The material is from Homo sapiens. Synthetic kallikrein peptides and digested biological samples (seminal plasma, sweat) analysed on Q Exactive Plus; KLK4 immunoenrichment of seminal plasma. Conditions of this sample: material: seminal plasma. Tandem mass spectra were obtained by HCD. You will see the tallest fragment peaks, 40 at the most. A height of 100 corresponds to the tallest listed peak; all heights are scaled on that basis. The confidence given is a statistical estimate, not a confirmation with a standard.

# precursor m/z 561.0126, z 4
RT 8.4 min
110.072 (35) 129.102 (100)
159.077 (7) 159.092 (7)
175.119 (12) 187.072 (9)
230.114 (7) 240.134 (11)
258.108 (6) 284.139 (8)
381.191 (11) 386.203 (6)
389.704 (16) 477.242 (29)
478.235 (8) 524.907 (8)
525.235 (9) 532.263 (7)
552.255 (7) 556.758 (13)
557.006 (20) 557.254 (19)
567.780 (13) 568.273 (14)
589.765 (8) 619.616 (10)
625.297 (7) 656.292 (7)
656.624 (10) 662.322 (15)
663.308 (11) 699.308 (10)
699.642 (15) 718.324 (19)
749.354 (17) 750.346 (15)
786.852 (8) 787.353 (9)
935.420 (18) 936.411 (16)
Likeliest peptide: KQEPWHGEN(+0.98)AKGESGQSTNR
How sure: 0.99
PTMs: deamidation on N9 | Molecular formula: C92H141N31O35 | Precursor error: +0.3 ppm | Bond coverage: 11 of 19 | Observed mass: 2240.021 Da
Labelled peaks: Imm-H (110.072), y4 (477.242), precursor-NH3(4+) isotope (557.006), precursor-NH3(4+) 2nd isotope (557.254), y14(2+) (718.324), y9 (935.420), y7 (749.354), y6 (662.322), y11(2+) (567.780), precursor-NH3(4+) (556.758), y1 (175.119), b2-NH3 (240.134), y15(2+) isotope (787.353), internal GE (187.072), y15(2+) (786.852), y15(3+) (524.907), internal PW (284.139), b10(2+) (589.765), internal GE-CO (159.077), Imm-W (159.092), y12(2+) (625.297), y10(2+) (532.263), internal QE-CO (230.114), internal QE (258.108), b3 (386.203)